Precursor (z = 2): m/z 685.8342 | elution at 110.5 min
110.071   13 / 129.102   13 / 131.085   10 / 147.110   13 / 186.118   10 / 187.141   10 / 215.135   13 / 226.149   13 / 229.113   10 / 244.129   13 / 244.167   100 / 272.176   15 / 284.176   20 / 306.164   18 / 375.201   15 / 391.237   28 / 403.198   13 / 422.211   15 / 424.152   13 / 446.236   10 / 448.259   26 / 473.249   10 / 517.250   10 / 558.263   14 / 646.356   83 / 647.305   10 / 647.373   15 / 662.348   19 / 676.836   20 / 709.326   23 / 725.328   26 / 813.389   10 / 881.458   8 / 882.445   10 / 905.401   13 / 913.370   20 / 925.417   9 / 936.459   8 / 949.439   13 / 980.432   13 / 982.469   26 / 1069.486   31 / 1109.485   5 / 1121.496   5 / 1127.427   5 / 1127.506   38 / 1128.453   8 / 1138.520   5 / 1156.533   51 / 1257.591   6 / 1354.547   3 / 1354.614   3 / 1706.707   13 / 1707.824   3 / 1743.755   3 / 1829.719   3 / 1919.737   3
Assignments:
147.110 → y1
244.167 → y2
391.237 → y3
448.259 → y4
646.356 → y6
982.469 → y9
1069.486 → y10
1156.533 → y11
1257.591 → y12
215.135 → b2
725.328 → b7
980.432 → b10
1127.506 → b11
129.102 → y1-H2O
1138.520 → y11-H2O
905.401 → b9-H2O
1109.485 → b11-H2O
187.141 → a2
676.836 → precursor-H2O 2+
403.198 → internal PTGF
424.152 → internal SGKC(triox)
Candidates, best first:
1. LTSSGKC(triox)PTGFPK, probable
PTMs: trioxidation on C7 | Elemental formula: C58H95N15O21S | Backbone bonds with an ion: 9 of 12 | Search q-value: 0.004 | Observed mass: 1369.654 Da

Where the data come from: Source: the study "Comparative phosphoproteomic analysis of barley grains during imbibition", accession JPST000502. Embryos from imbibed half-grains were extracted in 8 M urea, digested with Lys-C and trypsin, and SDB-XC desalted. Phosphopeptides were enriched by HAMMOC titania tips and analysed by LC-MS/MS on a TripleTOF 5600. Sample details: organism: Hordeum vulgare; strain: Golden Promise; material: embryo; extract: phosphopeptide enrichment (HAMMOC, titania). The sample was digested using trypsin. Run on TripleTOF 5600.